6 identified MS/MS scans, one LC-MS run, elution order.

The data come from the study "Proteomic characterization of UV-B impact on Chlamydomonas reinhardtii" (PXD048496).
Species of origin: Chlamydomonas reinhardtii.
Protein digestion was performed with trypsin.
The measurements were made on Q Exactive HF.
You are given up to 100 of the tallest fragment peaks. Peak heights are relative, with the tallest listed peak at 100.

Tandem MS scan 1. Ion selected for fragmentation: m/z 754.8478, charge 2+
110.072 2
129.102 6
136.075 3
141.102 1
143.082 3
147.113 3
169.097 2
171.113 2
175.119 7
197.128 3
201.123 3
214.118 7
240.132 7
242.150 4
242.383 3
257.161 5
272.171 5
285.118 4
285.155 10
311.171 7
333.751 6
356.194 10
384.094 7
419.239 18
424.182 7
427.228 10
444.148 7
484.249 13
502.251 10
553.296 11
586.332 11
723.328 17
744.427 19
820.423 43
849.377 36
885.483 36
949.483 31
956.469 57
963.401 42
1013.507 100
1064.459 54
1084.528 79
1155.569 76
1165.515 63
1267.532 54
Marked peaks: y1 at 175.119 | y2 at 272.171 | y3 at 419.239 | y7 at 849.377 | y8 at 963.401 | y9 at 1064.459 | y10 at 1165.515 | b2 at 143.082 | b3 at 242.150
Peptide candidates:
#1 AAVTTTNGEEDFPR with an M+1 precursor | 90%
Molecular formula: C63H98N18O25
Calculated monoisotopic mass: 1506.6951 Da
Stretches of unproven order: G8-D11

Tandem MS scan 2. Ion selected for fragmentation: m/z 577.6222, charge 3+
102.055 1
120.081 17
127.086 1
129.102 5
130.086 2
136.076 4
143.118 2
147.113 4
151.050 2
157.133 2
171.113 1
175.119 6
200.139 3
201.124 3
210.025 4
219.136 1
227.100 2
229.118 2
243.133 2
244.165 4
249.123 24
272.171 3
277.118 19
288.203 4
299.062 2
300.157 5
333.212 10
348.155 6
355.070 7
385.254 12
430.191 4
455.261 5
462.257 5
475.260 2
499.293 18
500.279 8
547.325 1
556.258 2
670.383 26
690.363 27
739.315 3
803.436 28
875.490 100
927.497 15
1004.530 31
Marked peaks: y1 at 175.119 | y2 at 272.171 | y3 at 385.254 | y4 at 500.279 | y6 at 670.383 | y9 at 927.497
Peptide candidates:
#1 GSSVLQAC(+57.02)DAAGIDIPR with an M+1 precursor | 85%
Molecular formula: C71H120N22O26S
Calculated monoisotopic mass: 1728.8465 Da
Stretches of unproven order: G1-C8, D9-A11, G12-I13

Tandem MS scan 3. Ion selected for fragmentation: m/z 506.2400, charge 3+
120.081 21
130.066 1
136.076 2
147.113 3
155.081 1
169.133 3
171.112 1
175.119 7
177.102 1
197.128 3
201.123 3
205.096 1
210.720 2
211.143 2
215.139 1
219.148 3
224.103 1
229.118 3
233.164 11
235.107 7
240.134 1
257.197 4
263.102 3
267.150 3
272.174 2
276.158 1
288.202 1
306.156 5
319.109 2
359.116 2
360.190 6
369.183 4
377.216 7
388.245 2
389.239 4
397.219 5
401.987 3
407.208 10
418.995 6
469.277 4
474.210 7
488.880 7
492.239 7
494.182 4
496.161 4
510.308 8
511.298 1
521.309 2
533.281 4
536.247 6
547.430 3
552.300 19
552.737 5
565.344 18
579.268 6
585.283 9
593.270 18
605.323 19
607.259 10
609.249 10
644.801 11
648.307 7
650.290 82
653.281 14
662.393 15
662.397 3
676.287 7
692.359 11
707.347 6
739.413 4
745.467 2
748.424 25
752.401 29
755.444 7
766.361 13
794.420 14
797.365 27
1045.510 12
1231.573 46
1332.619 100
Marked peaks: y1 at 175.119 | y2 at 306.156 | y3 at 407.208 | y4 at 536.247 | y5 at 593.270 | y6 at 650.290 | y7 at 797.365 | y11 at 1231.573 | y12 at 1332.619 | b5 at 494.182 | b6 at 607.259 | y10-17^2+ at 579.268 | internal FG-28 at 177.102 | internal FG at 205.096 | F immonium at 120.081
Peptide candidates:
#1 SPTGEIIFGGETMR and a sodium ion in place of a proton (+21.982 Da), position not fixed by the fragments | 90%

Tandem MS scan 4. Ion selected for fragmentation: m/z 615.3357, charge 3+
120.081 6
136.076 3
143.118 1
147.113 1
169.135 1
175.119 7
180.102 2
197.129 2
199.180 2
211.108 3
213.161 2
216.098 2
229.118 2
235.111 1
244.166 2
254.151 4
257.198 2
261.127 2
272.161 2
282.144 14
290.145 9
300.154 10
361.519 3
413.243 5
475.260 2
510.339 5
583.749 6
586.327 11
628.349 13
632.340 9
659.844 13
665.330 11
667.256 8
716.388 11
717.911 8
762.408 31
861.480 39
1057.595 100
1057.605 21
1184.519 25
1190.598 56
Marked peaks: y1 at 175.119 | y6 at 762.408 | y7 at 861.480 | y9 at 1057.595 | y10^2+ at 586.327 | y11^2+ at 659.844 | y12^2+ at 716.388 | b2 at 229.118 | b3 at 300.154 | b4 at 413.243 | b2-18 at 211.108 | b3-18 at 282.144 | a3 at 272.161 | internal PV-28 at 169.135 | internal PV at 197.129 | internal KK at 257.198 | internal IM(+15.99) at 261.127
Peptide candidates:
#1 (+27.99)-LSALIM(+15.99)NPVVESDKKR | 85%
Molecular formula: C79H138N22O26S
Calculated monoisotopic mass: 1842.9873 Da
Stretches of unproven order: L1-S2, P8-V9, E11-K15

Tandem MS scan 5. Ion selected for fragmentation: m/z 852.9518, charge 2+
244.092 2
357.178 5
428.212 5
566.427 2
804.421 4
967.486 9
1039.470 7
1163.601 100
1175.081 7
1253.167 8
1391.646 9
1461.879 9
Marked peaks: y8 at 804.421 | y9 at 967.486 | y11 at 1163.601 | b2 at 244.092 | b3 at 357.178 | b4 at 428.212
Peptide candidates:
#1 NEIAIPVYGSIAEATR with an M+1 precursor | 90%
Molecular formula: C75H122N20O25
Calculated monoisotopic mass: 1702.8890 Da
Stretches of unproven order: N1-E2, P6-V7, G9-R16

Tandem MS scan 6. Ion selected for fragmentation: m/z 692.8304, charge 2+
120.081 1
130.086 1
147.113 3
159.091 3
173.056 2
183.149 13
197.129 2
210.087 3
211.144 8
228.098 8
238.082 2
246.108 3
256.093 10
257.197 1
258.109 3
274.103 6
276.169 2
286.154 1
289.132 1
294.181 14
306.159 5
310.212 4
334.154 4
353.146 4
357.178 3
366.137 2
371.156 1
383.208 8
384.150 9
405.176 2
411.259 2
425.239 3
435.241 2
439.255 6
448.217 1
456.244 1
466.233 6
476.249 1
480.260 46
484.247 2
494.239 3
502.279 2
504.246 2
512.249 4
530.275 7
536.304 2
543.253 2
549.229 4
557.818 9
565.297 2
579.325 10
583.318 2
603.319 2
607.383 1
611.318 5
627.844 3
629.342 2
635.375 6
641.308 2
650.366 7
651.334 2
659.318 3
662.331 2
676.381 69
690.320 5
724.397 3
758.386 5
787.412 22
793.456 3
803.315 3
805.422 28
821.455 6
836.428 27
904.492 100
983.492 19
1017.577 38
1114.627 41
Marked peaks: y1 at 147.113 | y2 at 294.181 | y3 at 480.260 | y4 at 579.325 | y5 at 650.366 | y7 at 836.428 | y8 at 983.492 | b2 at 173.056 | b3 at 274.103 | b5 at 549.229 | y1-17 at 130.086 | y2-18 at 276.169 | b3-18 at 256.093 | b4-18 at 384.150 | a3 at 246.108 | internal GEA at 258.109 | internal GEAV at 357.178 | internal FGEA at 405.176 | F immonium at 120.081 | W immonium at 159.091
Peptide candidates:
#1 (+27.99)-SGTQFGEAVWFK | 85%
Molecular formula: C65H89N15O19
Calculated monoisotopic mass: 1383.6459 Da
Stretches of unproven order: S1-G2, G6-E7